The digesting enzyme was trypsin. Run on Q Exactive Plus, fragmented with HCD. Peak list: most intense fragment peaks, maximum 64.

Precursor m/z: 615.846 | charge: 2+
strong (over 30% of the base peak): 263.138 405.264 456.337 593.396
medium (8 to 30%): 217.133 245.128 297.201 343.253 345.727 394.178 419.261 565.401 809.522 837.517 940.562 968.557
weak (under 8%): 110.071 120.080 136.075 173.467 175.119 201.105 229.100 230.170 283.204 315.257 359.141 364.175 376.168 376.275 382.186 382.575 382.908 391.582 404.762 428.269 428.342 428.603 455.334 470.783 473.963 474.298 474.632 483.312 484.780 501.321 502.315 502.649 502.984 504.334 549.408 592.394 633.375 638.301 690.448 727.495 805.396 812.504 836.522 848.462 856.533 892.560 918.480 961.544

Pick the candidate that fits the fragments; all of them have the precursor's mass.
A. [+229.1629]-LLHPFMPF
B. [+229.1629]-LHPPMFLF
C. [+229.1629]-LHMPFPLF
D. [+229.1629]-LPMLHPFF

[+229.1629]-LLHPFMPF (A). Compare the matched b and y ions: 12 for A, 1 for B, 1 for C and 1 for D.

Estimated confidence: secure
Ion assignments: 263.138 (y2), 394.178 (y3), 638.301 (y5), 343.253 (b1), 456.337 (b2), 593.396 (b3), 690.448 (b4), 345.727 (b4^2), 837.517 (b5), 419.261 (b5^2), 968.557 (b6), 484.780 (b6^2), 245.128 (y2-18), 376.168 (y3-18), 315.257 (a1), 428.342 (a2), 565.401 (a3), 809.522 (a5), 940.562 (a6), 201.105 (internal MP-28), 229.100 (internal MP), 382.186 (internal HPF), 110.071 (imm(H)), 120.080 (imm(F)), 230.170 (tag ion)